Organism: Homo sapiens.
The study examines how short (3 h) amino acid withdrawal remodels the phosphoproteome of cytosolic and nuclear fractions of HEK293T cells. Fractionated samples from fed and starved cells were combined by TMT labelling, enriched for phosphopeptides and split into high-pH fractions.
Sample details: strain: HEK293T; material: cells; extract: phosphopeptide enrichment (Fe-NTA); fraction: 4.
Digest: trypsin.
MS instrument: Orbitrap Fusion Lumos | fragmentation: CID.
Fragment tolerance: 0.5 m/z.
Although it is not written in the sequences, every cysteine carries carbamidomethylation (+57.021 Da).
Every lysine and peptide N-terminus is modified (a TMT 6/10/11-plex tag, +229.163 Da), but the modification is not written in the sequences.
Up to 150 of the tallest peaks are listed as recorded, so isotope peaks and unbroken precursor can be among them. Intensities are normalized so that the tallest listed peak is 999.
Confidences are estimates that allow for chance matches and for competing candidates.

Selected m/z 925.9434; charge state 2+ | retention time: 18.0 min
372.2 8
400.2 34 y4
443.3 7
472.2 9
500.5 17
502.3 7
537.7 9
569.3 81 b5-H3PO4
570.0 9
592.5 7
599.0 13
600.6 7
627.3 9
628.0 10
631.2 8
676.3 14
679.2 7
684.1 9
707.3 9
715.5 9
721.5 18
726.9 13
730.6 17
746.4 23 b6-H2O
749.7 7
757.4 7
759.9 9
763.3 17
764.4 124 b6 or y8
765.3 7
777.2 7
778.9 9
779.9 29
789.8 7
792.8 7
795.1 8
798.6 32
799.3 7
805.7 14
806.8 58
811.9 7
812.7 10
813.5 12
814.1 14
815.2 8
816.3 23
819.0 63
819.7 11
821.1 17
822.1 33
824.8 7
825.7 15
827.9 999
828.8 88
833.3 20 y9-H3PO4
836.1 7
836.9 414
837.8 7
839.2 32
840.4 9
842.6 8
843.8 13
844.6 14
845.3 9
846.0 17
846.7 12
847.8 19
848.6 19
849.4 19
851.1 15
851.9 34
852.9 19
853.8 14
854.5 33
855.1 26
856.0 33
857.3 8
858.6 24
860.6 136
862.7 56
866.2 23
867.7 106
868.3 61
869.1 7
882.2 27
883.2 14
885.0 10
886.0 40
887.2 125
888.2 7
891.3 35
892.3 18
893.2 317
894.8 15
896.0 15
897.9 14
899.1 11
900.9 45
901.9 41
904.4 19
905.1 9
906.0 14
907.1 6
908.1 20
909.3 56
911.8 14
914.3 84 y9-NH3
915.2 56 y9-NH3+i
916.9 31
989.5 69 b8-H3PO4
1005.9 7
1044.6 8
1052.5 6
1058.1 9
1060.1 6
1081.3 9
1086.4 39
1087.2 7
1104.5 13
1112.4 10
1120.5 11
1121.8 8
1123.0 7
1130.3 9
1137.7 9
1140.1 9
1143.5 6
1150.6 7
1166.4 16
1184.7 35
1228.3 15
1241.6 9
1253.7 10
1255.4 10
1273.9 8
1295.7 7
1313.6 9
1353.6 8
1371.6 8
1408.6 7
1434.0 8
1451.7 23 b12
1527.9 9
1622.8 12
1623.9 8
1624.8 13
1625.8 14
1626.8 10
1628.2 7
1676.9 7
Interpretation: AAAGS[+79.9663]PRS[+79.9663]PGPLPGAR, probability 0.90
Modified residues: phosphorylation on S5 and phosphorylation on S8
Share of listed intensity explained: 11%
Cleavages seen: 1 of 15
Source protein: Insulin gene enhancer protein ISL-2 (ISL2, Q96A47)
Protein positions: 150-165
Species: Homo sapiens
Neutral mass: 1849.872 Da
Residues whose order the peaks leave open: A1-L12, P13-R16